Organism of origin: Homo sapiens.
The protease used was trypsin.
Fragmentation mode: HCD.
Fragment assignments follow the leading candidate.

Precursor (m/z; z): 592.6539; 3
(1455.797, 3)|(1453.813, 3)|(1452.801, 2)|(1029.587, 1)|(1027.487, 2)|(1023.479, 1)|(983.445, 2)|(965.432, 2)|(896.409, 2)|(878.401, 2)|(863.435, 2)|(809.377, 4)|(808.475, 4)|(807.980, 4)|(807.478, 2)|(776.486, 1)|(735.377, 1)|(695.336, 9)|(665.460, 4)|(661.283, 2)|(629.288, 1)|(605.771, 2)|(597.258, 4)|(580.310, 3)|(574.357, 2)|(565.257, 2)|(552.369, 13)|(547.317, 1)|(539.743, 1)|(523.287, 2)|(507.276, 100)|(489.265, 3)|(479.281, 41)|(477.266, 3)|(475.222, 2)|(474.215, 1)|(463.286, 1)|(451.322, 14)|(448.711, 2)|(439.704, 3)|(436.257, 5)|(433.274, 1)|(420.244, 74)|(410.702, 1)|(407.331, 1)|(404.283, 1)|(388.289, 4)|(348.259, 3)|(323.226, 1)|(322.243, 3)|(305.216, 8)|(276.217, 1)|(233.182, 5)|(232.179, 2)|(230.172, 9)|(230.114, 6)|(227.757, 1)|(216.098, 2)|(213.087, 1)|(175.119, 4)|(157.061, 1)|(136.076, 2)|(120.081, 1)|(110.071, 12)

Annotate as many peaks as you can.
  451.322 y1+ +K(tmtpro)
  552.369 y2+ +T
  665.460 y3+ +L
  436.257 b1+ +(tmtpro)-M
  523.287 b2+ +S
  580.310 b3+ +G
  695.336 b4+ +D
  809.377 b5+ +N
  896.409 b6+ +S
  983.445 b7+ +S
  776.486 y4-NH3+
  878.401 b6-H2O+
  965.432 b7-H2O+
  305.216 intact tag

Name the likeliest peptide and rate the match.
(tmtpro)-MSGDNSSQLTK(tmtpro)
Probability: 99%

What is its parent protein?
CAP-Gly domain-containing linker protein 1 (CLIP1, P30622), residues 936 to 946.

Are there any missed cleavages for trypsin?
Count: 0.

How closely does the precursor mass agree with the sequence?
Computed m/z 592.6533, giving +1.0 ppm error.